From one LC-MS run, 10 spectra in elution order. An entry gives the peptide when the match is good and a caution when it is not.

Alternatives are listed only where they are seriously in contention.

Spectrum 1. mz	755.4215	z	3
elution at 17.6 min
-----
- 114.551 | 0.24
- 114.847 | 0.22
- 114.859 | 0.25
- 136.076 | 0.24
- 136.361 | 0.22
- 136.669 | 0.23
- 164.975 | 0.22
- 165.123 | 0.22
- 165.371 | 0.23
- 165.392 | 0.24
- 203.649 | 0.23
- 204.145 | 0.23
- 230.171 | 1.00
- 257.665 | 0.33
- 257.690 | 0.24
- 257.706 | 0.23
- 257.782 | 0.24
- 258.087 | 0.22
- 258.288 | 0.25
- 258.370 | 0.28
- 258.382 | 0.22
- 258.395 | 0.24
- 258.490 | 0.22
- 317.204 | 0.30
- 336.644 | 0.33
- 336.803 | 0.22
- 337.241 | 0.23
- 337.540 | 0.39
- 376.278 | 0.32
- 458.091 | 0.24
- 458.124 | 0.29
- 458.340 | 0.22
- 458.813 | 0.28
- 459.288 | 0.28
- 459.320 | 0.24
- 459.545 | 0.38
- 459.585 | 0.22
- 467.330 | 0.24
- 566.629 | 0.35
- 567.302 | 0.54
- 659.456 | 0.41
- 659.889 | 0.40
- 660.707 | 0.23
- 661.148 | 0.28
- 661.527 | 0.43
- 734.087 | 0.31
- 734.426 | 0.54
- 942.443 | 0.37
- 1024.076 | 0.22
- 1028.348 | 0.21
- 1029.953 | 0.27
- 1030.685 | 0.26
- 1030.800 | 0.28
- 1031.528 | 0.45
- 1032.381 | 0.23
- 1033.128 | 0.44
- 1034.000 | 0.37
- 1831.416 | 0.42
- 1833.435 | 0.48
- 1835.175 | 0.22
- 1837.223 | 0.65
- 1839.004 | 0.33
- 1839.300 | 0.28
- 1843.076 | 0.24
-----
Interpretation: [TMT6plex]-SYSPYDM[Oxidation]LESIK[TMT6plex]K[TMT6plex]
Assignment confidence: weak, 45%
Next best: none of these - weak, 55%
Assigned peaks:
376.278,y1
467.330,y4^2
317.204,b1
567.302,b3
942.443,b6
458.813,y4-NH3^2
734.087,parent-CH4SO^3
136.076,imm. Y
230.171,intact tag
734.426,parent-CH4SO^3 isotope

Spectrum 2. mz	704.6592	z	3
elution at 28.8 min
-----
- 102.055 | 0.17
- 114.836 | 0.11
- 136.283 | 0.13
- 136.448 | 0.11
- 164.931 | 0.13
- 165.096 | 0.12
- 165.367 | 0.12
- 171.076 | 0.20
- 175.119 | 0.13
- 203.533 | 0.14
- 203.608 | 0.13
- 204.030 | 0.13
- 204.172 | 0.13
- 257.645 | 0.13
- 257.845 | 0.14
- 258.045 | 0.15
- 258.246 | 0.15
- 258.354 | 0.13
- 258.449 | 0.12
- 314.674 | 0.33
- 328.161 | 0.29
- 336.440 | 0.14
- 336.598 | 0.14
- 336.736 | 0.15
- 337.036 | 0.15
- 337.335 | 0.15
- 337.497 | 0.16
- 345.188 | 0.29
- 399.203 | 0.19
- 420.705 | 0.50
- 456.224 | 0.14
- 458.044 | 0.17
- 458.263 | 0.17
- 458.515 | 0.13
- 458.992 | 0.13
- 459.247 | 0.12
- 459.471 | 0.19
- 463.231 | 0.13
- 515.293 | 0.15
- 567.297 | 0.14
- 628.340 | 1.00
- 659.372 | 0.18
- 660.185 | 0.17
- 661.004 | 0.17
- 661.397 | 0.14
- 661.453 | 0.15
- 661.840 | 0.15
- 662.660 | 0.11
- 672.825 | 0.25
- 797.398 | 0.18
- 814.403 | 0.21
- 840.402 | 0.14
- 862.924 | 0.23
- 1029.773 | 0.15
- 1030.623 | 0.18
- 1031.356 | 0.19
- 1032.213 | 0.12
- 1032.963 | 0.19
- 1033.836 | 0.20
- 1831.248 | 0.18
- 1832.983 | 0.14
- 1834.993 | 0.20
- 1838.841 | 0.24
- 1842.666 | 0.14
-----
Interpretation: none found

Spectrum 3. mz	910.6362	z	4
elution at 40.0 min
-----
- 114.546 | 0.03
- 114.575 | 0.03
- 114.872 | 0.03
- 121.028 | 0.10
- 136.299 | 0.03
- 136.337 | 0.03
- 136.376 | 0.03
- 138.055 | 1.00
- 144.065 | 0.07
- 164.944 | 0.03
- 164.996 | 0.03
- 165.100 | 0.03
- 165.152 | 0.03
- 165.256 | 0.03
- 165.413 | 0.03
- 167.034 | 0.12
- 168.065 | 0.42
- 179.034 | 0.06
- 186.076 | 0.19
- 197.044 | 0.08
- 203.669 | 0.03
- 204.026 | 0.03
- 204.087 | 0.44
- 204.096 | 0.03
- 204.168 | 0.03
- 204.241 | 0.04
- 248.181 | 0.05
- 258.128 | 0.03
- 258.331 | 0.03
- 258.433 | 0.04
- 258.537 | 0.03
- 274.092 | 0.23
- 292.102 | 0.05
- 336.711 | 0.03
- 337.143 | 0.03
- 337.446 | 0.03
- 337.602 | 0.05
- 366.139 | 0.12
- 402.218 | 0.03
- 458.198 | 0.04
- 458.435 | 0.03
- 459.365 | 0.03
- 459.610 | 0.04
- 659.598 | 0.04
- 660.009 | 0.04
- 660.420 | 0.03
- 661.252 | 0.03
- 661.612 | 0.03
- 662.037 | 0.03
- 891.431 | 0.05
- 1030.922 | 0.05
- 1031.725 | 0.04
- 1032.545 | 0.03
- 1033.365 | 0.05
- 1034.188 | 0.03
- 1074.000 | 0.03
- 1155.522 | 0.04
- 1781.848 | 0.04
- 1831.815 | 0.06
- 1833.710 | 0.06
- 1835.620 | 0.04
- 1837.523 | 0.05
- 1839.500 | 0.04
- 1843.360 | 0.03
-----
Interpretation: unknown

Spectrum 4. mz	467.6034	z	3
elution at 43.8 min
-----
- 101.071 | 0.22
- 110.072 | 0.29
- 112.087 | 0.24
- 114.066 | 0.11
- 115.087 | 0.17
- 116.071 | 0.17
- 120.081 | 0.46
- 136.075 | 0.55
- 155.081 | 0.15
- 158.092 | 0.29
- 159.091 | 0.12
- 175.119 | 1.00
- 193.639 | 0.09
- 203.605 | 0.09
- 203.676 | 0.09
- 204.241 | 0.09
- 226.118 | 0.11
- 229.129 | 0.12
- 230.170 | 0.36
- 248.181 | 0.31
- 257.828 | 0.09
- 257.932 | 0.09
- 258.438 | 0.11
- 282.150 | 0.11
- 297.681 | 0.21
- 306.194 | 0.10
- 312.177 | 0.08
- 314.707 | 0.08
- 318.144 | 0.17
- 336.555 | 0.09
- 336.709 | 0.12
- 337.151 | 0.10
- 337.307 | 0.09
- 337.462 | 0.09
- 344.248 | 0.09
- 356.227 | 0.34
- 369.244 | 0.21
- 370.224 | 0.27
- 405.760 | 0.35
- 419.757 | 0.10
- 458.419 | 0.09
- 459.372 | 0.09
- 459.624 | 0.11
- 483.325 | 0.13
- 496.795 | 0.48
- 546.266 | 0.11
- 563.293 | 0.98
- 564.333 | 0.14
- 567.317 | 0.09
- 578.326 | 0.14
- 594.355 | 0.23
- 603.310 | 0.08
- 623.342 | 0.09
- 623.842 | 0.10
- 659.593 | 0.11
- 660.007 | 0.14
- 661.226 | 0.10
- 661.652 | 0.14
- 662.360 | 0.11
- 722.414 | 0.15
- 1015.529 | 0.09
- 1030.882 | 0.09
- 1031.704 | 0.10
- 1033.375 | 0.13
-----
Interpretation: unidentified

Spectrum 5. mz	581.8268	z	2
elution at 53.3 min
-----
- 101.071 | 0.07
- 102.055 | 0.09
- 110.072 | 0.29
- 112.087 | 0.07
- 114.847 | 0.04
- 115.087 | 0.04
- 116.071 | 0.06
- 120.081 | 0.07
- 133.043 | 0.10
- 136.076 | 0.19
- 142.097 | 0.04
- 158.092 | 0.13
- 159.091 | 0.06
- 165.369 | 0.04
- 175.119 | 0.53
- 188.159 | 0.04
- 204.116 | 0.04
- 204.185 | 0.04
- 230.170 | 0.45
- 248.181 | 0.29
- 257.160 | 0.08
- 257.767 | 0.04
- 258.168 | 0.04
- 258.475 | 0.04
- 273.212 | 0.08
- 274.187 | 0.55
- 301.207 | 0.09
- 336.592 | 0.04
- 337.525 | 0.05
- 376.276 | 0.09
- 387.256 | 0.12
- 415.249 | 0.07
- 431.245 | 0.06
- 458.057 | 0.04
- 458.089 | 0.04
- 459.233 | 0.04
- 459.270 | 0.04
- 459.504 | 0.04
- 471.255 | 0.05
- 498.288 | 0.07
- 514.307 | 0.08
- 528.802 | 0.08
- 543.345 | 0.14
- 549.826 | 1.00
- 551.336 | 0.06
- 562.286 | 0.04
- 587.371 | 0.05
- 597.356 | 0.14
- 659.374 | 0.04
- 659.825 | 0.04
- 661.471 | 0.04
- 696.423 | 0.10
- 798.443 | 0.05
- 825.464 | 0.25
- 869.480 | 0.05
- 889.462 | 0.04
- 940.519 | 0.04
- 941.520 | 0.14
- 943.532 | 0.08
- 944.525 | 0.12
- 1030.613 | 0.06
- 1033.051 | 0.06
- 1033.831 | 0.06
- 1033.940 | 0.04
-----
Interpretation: [TMT6plex]-ANM[Oxidation]VVEVR
Assignment confidence: weak, 60%
Next best: none of these - weak, 40%
Assigned peaks:
175.119,y1
274.187,y2
301.207,b1
415.249,b2
562.286,b3
889.462,b6
158.092,y1-NH3
257.160,y2-NH3
798.443,y7-CH4SO
498.288,b3-CH4SO
597.356,b4-CH4SO
696.423,b5-CH4SO
825.464,b6-CH4SO
273.212,a1
387.256,a2
549.826,parent-CH4SO^2
102.055,imm. E
112.087,imm. R-NH3
230.170,intact tag

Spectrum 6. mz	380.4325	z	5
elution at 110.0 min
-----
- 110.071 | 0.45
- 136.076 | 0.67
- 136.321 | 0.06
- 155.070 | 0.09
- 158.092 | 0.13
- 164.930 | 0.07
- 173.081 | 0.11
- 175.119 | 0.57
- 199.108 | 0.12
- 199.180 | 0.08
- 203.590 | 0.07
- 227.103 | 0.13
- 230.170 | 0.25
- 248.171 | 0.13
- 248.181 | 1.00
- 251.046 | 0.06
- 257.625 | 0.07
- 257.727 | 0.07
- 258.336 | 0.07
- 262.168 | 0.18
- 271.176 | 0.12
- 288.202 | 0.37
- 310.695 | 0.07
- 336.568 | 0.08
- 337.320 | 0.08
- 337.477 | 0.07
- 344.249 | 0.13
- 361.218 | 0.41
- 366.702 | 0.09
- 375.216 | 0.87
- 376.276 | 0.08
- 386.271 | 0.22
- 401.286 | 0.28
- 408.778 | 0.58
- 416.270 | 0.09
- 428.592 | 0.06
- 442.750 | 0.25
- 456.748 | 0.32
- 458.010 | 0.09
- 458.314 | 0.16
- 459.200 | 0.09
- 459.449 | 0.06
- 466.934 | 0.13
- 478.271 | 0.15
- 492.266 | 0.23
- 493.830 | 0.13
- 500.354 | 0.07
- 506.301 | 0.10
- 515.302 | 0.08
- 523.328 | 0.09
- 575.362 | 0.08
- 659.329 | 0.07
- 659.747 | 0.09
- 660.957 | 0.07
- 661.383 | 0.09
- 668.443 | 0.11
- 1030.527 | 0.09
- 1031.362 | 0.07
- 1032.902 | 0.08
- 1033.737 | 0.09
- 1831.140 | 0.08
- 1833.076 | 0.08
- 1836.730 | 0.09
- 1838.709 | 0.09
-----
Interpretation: unknown

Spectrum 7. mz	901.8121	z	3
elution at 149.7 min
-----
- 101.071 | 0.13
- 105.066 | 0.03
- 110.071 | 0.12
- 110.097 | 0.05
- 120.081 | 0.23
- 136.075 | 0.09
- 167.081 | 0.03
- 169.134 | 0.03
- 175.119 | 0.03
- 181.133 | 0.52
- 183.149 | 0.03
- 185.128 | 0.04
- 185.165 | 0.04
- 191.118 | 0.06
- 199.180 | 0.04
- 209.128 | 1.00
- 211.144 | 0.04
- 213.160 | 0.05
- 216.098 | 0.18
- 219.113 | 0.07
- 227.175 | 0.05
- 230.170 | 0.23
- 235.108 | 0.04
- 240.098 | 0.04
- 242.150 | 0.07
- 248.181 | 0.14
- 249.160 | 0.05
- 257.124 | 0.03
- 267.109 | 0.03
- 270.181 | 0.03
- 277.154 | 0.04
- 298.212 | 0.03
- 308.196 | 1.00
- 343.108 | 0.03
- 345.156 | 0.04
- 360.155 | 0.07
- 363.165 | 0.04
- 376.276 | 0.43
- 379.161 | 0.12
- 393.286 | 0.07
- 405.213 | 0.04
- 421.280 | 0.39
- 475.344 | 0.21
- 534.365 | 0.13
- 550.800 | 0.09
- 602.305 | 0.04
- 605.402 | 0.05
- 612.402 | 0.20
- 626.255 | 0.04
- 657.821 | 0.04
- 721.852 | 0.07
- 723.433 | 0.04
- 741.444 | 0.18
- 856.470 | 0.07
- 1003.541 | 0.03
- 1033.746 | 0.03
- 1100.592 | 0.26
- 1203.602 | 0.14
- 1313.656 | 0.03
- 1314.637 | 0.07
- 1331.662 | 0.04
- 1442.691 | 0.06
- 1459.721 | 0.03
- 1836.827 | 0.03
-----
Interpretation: not identified

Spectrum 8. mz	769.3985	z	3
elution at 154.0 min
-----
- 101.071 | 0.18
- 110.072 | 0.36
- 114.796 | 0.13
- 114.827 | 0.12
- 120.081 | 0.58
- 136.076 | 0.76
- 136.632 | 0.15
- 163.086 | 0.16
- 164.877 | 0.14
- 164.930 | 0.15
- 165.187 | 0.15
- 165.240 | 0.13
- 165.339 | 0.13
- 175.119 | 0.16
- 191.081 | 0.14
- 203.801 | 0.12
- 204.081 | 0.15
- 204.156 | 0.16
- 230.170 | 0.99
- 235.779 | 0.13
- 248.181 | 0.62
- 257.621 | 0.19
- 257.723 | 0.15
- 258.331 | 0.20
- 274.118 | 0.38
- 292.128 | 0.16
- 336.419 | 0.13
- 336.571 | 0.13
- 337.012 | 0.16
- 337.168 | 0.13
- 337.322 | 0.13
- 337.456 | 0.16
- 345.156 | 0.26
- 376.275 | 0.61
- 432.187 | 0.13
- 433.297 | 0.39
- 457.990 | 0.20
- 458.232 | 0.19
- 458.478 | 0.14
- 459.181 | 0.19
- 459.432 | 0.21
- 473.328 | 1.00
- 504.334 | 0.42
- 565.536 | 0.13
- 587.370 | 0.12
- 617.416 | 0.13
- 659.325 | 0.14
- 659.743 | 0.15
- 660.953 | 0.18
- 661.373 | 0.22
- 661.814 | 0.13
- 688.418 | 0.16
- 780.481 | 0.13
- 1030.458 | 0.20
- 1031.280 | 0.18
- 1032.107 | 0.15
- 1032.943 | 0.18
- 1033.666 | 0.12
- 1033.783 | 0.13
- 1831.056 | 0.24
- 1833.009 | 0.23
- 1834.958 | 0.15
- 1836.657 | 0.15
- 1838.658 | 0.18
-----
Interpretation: unassigned

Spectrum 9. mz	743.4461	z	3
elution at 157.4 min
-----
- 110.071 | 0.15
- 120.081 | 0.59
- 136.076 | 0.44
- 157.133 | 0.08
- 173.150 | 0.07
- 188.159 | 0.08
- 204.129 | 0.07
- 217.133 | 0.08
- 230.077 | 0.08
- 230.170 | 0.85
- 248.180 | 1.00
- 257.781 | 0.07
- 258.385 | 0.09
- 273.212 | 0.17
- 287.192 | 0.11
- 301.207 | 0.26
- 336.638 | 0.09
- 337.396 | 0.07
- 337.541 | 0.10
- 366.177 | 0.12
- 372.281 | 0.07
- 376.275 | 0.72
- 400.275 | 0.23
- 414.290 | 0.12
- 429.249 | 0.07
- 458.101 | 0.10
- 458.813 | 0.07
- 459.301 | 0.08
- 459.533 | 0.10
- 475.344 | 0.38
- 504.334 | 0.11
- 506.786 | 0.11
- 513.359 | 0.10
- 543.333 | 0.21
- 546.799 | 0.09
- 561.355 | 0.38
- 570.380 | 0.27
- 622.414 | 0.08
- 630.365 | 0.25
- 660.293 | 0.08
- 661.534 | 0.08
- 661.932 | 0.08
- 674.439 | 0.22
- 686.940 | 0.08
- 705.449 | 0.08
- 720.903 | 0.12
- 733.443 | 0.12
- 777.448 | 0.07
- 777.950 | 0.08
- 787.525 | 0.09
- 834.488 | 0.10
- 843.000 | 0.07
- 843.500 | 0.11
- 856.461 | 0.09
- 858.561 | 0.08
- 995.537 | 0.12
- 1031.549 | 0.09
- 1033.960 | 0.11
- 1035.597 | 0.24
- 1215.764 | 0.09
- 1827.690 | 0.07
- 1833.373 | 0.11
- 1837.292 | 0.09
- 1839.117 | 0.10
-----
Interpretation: unidentified

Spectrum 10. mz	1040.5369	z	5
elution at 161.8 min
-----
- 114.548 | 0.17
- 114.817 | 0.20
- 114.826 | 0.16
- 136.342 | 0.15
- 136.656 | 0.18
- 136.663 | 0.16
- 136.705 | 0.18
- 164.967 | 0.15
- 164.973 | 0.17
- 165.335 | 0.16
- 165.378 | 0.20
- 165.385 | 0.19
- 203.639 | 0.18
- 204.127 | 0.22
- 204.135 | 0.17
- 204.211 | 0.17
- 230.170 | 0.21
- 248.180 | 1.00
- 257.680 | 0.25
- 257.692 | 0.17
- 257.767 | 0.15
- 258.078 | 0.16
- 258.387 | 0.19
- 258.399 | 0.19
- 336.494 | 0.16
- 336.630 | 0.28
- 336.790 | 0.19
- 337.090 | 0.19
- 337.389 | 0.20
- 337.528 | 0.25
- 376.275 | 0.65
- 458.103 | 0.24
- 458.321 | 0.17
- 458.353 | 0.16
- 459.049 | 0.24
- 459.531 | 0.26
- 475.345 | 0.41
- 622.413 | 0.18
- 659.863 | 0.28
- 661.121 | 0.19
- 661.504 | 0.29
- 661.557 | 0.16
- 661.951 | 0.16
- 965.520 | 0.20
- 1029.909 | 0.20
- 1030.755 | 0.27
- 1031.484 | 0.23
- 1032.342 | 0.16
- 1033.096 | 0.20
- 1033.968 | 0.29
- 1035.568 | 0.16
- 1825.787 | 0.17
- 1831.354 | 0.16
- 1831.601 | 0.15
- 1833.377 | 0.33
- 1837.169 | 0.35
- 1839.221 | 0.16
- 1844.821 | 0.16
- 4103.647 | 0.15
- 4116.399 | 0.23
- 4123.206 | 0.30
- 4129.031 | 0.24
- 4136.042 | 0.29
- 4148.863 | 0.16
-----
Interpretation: not identified

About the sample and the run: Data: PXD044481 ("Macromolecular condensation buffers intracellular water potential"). Sample: Mus musculus. The sample: material: primary lung fibroblasts; tmt channels: control, hypoosmotic, hyperosmotic, low temperature, high temperature (duplicates) mixed in one run. For digestion, trypsin was used. MS/MS on Q Exactive, fragmentation by HCD.